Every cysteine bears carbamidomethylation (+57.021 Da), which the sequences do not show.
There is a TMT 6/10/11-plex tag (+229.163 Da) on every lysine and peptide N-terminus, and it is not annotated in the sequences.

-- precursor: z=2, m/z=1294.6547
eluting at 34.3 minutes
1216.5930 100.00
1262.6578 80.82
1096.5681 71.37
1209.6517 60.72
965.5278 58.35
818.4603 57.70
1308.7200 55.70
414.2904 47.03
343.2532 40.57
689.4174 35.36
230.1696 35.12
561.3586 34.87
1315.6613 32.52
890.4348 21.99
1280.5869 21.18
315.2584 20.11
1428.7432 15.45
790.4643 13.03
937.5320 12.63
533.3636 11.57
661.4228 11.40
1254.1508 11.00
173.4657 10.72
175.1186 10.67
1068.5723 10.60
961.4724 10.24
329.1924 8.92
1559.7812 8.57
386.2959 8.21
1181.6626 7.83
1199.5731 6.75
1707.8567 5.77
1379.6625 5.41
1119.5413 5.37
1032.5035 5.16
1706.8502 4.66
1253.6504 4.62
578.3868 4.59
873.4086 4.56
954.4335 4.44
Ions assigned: y(1) 175.12, cleaved tag 230.17, a(1) 315.26, y(3)-64 329.19, b(1) 343.25, a(2) 386.30, b(2) 414.29, a(3) 533.36, b(3) 561.36, a(4) 661.42, b(4) 689.42, a(5) 790.46, b(5) 818.46, y(8)-64 890.43, a(6) 937.53, y(8) 954.43, y(9)-64 961.47, b(6) 965.53, y(10)-64 1032.50, a(7) 1068.57, b(7) 1096.57, y(11)-64 1119.54, a(8) 1181.66, b(8) 1209.65, y(12)-64 1216.59, prec-64^2+ 1262.66, y(12) 1280.59, b(9) 1308.72, y(13)-64 1315.66, y(13) 1379.66, y(14)-64 1428.74, y(15)-64 1559.78, y(16)-64 1706.85, y(16)-64 iso1 1707.86
Shortlist:
  LAFQEFMIVPSAAPTFSEAM[Oxidation]R - 0.99
Mods: oxidation on M20
Chemical formula: C115[13C]4H183N26[15N]O33S2
Calculated mass: 2587.3018 Da
Error: -2.7 ppm
Explained intensity: 96%
Protein match: Enolase (CTHT_0067300, G0SGR6)
Location: 164-184
Taxon: Chaetomium thermophilum
Observed mass: 2587.295 Da
Stretches of unproven order: P10-A13, P14-M20

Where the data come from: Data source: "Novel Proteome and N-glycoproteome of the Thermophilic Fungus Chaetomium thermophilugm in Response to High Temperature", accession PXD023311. Sample organism: Thermochaetoides thermophila. Sample details: strain: CGMCC 3.17990; material: mycelium; medium: CCM medium; time: 3 days growth; temperature: 30, 50 and 55 °C mixed in one TMT set; fraction: 18. Cleavage enzyme: trypsin. Note that the data were acquired on Q Exactive Plus with HCD fragmentation.